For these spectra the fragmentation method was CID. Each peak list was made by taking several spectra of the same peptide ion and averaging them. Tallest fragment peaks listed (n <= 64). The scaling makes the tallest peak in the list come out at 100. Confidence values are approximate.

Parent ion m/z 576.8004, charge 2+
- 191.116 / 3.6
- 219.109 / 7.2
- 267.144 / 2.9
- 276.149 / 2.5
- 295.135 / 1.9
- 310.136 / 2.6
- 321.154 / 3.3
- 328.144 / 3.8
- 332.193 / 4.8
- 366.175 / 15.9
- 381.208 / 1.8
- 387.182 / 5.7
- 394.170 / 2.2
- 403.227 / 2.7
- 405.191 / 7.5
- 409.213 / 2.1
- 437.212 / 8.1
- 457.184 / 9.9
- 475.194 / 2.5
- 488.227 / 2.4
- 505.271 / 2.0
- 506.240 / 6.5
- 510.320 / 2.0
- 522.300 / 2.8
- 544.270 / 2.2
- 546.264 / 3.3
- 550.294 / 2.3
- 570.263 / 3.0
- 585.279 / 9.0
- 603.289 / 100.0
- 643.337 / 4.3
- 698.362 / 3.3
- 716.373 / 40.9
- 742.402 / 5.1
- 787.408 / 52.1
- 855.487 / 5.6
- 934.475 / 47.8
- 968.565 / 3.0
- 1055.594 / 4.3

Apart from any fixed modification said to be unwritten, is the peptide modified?
None to report.

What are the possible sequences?
AFFALPTEEK
Probability: 99%
Other contenders: nothing close

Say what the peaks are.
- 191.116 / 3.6 a2
- 219.109 / 7.2 b2
- 267.144 / 2.9 internal FF-CO
- 276.149 / 2.5 y2
- 295.135 / 1.9 internal FF
- 310.136 / 2.6 internal PTE-H2O
- 321.154 / 3.3 n/a
- 328.144 / 3.8 internal PTE
- 332.193 / 4.8 internal FAL
- 366.175 / 15.9 b3
- 381.208 / 1.8 n/a
- 387.182 / 5.7 y3-H2O
- 394.170 / 2.2 n/a
- 403.227 / 2.7 n/a
- 405.191 / 7.5 y3
- 409.213 / 2.1 a4
- 437.212 / 8.1 b4
- 457.184 / 9.9 internal PTEE
- 475.194 / 2.5 n/a
- 488.227 / 2.4 y4-H2O
- 505.271 / 2.0 n/a
- 506.240 / 6.5 y4
- 510.320 / 2.0 n/a
- 522.300 / 2.8 a5
- 544.270 / 2.2 n/a
- 546.264 / 3.3 n/a
- 550.294 / 2.3 b5
- 570.263 / 3.0 n/a
- 585.279 / 9.0 y5-H2O
- 603.289 / 100.0 y5
- 643.337 / 4.3 n/a
- 698.362 / 3.3 y6-H2O
- 716.373 / 40.9 y6
- 742.402 / 5.1 n/a
- 787.408 / 52.1 y7
- 855.487 / 5.6 n/a
- 934.475 / 47.8 y8
- 968.565 / 3.0 n/a
- 1055.594 / 4.3 n/a

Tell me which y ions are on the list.
y2, y3, y4, y5, y6, y7 and y8.

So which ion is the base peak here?
The ion at m/z 603.289 is y5, corresponding to the last 5 residues (PTEEK), charge 1+.

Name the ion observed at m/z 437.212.
The peak at m/z 437.212 comes from b4, that is, the first 4 residues (AFFA), charge 1+.

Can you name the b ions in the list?
b2, b3, b4 and b5.